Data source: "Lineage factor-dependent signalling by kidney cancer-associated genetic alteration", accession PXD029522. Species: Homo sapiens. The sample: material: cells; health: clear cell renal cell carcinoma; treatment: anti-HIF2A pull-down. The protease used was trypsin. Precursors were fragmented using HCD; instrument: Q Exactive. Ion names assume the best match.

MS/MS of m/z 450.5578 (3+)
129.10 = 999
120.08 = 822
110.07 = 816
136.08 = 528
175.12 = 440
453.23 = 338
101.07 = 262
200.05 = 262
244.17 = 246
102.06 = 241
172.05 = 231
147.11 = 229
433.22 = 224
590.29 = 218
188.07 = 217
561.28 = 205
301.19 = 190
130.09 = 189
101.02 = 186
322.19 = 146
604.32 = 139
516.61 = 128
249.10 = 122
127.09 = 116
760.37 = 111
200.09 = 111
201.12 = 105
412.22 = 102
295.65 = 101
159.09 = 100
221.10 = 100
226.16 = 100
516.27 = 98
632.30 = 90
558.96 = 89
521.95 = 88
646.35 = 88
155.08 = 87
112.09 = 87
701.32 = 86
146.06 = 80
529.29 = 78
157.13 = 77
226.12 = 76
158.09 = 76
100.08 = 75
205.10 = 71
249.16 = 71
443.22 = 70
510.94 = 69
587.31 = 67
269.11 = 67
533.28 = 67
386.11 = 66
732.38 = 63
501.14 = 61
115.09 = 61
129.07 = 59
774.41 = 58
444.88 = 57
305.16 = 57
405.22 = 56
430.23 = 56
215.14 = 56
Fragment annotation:
101.07,imm Q
102.06,imm E
110.07,imm H
112.09,imm R-NH3
120.08,imm F
158.09,y1-NH3
175.12,y1
295.65,y4(2+)
305.16,y2-NH3
322.19,y2
405.22,a3
433.22,b3
444.88,parent-NH3(3+)
453.23,y3
533.28,a4
561.28,b4
590.29,y4
701.32,y5-NH3
732.38,a6
760.37,b6
Plausible peptides:
  RFEQAQHMFR (99%)
PTMs: none
Calculated mass: 1348.6459 Da
Backbone bonds with an ion: 6 of 9
Measured neutral mass: 1348.652 Da